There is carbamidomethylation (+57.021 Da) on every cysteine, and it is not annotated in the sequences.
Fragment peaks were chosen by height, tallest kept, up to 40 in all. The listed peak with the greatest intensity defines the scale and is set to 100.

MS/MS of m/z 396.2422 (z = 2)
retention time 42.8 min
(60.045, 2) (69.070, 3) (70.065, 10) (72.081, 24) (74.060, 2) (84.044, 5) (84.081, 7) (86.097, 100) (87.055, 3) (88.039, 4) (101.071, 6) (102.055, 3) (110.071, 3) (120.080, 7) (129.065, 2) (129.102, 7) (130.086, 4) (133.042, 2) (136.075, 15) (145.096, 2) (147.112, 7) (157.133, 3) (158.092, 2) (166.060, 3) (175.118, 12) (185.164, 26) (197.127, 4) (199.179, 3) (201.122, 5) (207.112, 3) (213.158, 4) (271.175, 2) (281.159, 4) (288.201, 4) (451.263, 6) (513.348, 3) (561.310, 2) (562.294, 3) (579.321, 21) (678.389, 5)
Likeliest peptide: SLGFLVR 0.30
Observed mass: 790.470 Da
Annotation: 86.10 is immonium L/I | 185.16 is internal LV-28 | 72.08 is immonium V | 175.12 is y(1) | 120.08 is immonium F | 201.12 is b(2) | 213.16 is internal LV | 60.05 is a(1) | 158.09 is y(1)-17

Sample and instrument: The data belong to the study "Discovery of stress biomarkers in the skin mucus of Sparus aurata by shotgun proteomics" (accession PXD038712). Sample source (organism): Sparus aurata. Conditions of this sample: material: skin mucus; treatment: repeated net-handling. Digested with trypsin. Run on Q Exactive.